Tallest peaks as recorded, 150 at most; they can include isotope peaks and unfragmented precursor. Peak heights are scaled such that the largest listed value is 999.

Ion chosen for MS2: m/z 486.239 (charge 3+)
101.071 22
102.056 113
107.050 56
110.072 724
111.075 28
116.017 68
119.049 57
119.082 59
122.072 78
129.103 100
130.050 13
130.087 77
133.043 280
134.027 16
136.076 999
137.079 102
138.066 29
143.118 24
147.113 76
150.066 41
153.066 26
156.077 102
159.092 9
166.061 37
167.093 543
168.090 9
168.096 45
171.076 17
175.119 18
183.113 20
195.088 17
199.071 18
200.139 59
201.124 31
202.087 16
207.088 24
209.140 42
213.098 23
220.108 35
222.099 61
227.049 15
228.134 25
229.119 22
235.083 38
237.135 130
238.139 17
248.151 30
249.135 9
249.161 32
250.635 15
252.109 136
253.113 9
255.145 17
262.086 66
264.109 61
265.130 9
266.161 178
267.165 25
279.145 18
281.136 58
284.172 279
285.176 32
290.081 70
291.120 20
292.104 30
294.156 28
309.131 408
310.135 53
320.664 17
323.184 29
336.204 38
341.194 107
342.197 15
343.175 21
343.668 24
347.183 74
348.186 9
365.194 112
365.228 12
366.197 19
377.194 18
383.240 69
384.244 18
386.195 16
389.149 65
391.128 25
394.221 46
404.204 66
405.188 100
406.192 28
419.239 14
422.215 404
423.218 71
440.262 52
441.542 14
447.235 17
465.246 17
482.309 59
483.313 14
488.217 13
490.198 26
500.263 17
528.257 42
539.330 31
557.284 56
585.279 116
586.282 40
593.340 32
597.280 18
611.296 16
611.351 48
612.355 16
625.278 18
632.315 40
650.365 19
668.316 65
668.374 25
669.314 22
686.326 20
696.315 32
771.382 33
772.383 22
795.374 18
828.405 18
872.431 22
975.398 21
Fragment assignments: [(147.113, "y1 +K"), (284.172, "y2 +H"), (383.240, "y3 +V"), (482.309, "y4 +V"), (611.351, "y5 +E"), (771.382, "y6 +C[Carbamidomethyl]"), (386.195, "y6++"), (872.431, "y7 +T"), (309.131, "b2 +H[Carbamidomethyl]N"), (422.215, "b3 +L"), (585.279, "b4 +Y"), (686.326, "b5 +T"), (343.668, "b5++"), (975.398, "b7 +C[Carbamidomethyl]E"), (129.103, "y1-H2O"), (130.087, "y1-NH3"), (266.161, "y2-H2O"), (365.228, "y3-H2O"), (593.340, "y5-H2O"), (377.194, "y6-H2O++"), (291.120, "b2-H2O"), (292.104, "b2-NH3"), (404.204, "b3-H2O"), (405.188, "b3-NH3"), (668.316, "b5-H2O"), (167.093, "a1"), (281.136, "a2"), (394.221, "a3"), (557.284, "a4"), (200.139, "int NL-CO"), (201.124, "int EV-CO"), (209.140, "int VH-CO"), (228.134, "int NL"), (229.119, "int EV"), (237.135, "int VH"), (262.086, "int TC[Carbamidomethyl]"), (290.081, "int C[Carbamidomethyl]E"), (336.204, "int VVH"), (389.149, "int C[Carbamidomethyl]EV"), (391.128, "int TC[Carbamidomethyl]E"), (465.246, "int EVVH"), (488.217, "int C[Carbamidomethyl]EVV"), (490.198, "int TC[Carbamidomethyl]EV"), (102.056, "immonium E"), (110.072, "immonium H"), (133.043, "immonium C(cam)"), (136.076, "immonium Y"), (111.075, "immonium H M+1"), (137.079, "immonium Y M+1"), (168.096, "a1 M+1"), (238.139, "int VH M+1"), (267.165, "y2-H2O M+1"), (285.176, "y2 M+1"), (310.135, "b2 M+1"), (384.244, "y3 M+1"), (406.192, "b3-NH3 M+1"), (423.218, "b3 M+1"), (483.313, "y4 M+1"), (586.282, "b4 M+1"), (612.355, "y5 M+1"), (669.314, "b5-H2O M+1"), (772.383, "y6 M+1")]
Interpretation: H[Carbamidomethyl]NLYTC[Carbamidomethyl]EVVHK
Match probability: 45%
Could also be: [Carbamidomethyl]-HNLYTC[Carbamidomethyl]EVVHK (prob. 40%)
The peaks do not settle the modification site.
Precursor neutral mass: 1455.695 Da

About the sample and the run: Sample origin: Rattus norvegicus. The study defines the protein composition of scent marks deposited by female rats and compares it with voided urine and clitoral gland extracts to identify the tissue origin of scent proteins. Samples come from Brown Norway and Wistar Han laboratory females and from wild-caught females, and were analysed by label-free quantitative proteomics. Sample details: method: nanoLC-MS/MS, data-dependent acquisition, label-free. Enzymatic digestion was performed using trypsin.